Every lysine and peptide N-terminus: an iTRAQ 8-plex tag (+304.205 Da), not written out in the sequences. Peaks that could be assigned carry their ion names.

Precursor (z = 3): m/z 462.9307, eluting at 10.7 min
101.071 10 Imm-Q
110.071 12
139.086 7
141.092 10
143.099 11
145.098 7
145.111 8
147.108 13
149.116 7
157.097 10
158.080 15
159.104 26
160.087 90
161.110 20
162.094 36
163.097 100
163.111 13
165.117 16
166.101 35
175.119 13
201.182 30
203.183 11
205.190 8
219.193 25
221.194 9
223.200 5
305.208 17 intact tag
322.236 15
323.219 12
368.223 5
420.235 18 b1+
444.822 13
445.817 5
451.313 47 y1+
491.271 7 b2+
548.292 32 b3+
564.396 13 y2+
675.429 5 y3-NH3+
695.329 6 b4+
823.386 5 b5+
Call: DAGM(+15.99)QLK (confidence 0.90)
Modified residues: oxidation on M4; Elemental formula: C45[13C]14H103N15[15N]2O18S; Monoisotopic mass: 1385.7798 Da; Precursor mass error: -6.9 ppm; Precursor neutral mass: 1385.770 Da; Residues whose order the peaks leave open: none

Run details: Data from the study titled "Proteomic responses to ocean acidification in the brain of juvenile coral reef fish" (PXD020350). The sample was prepared from Acanthochromis polyacanthus. Sample details: material: whole brain; time: juvenile, 5 weeks old; extract: protein, tryptic peptides, SCX fractionated; mixed channels: control and elevated CO2 (short-term, long-term, inter-generational) for sensitive and tolerant parental phenotypes. Digestion protease: trypsin. For these measurements the instrument was Q Exactive HF.